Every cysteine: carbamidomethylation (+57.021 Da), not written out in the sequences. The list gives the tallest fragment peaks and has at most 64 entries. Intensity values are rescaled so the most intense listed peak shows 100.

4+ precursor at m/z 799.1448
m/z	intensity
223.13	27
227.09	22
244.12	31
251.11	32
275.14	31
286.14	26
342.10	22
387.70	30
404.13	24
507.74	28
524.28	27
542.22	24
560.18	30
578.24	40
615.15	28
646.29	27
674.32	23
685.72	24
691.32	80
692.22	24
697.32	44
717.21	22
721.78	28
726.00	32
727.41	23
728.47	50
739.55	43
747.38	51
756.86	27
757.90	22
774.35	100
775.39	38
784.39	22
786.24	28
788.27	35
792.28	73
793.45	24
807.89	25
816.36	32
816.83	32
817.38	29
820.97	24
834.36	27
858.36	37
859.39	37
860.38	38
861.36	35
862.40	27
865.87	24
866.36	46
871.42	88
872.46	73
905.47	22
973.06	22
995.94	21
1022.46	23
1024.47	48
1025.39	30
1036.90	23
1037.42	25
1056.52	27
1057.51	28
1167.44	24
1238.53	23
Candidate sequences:
  HLPETITIGCGGGGIVGM(ox)NEQGKPQELEQK, probability 99%
Modified residues: oxidation on M18; Chemical formula: C134H221N39O47S2; Intensity explained: 36%; Backbone bonds with an ion: 14 of 29
Matched peaks:
| m/z | ion |
|---|---|
| 275.14 | y2 |
| 404.13 | y3 |
| 646.29 | y5 |
| 774.35 | y6 |
| 871.42 | y7 |
| 1056.52 | y9 |
| 816.36 | y14++ |
| 866.36 | y15++ |
| 1036.90 | y20++ |
| 251.11 | b2 |
| 578.24 | b5 |
| 691.32 | b6 |
| 792.28 | b7 |
| 905.47 | b8 |
| 560.18 | b5-H2O |
| 223.13 | a2 |
| 692.22 | b6 isotope |
| 775.39 | y6 isotope |
| 793.45 | b7 isotope |

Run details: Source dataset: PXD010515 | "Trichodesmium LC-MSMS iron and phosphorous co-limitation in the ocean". The sample analysed here came from Trichodesmium erythraeum IMS101. Conditions of this sample: strain: IMS101. Enzymatic digestion was performed using trypsin. Instrument | Orbitrap Fusion. Fragment m/z values are accurate only to about 0.5.